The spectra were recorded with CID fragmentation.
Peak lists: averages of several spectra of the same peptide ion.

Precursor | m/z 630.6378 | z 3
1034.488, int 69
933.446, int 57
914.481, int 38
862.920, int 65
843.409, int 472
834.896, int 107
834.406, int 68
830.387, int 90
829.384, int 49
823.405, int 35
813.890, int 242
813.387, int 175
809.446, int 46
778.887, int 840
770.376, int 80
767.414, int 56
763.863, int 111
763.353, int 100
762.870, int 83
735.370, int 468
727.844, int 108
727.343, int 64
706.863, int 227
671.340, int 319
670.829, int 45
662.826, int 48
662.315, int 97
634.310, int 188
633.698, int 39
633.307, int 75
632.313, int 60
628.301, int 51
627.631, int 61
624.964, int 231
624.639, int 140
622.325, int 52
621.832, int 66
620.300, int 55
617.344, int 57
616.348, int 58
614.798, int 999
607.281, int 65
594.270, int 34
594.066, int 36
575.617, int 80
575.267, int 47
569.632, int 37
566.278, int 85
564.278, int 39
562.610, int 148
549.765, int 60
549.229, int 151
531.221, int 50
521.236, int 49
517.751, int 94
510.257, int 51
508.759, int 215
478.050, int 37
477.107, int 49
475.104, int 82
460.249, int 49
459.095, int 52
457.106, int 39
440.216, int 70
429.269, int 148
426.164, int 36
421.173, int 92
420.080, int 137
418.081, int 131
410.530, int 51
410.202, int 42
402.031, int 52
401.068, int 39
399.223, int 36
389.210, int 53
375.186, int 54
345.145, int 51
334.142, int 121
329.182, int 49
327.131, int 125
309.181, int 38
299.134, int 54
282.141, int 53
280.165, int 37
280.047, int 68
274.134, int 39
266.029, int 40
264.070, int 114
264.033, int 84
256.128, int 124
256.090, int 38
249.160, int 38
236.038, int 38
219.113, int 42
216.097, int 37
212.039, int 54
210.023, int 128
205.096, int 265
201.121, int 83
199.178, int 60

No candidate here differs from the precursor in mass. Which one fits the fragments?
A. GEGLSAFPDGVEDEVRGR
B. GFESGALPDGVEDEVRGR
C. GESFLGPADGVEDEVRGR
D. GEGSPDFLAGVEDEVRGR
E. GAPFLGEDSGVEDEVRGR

Answer: B, GFESGALPDGVEDEVRGR. Matched b and y ions: 5 for A, 14 for B, 5 for C, 2 for D and 2 for E.

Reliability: very high
Peak annotations: 614.798 y11^2+ | 778.887 y15^2+ | 843.409 y16^2+ | 735.370 y14^2+ | 671.340 y12^2+ | 205.096 b2 | 624.964 precursor-NH3^3+ | 706.863 y13^2+ | 508.759 y9^2+ | 549.229 b6 | 562.610 y16^3+ | 624.639 precursor-H2O^3+ | 334.142 b3 | 834.896 y16-NH3^2+ | 662.315 b7 | 421.173 b4 | 566.278 y10^2+ | 770.376 y15-NH3^2+ | 834.406 y16-H2O^2+ | 616.348 y5 | 345.145 internal ESGA | 531.221 b6-H2O | 329.182 internal SGAL | 521.236 a6 | 662.826 y12-NH3^2+ | 216.097 internal SGA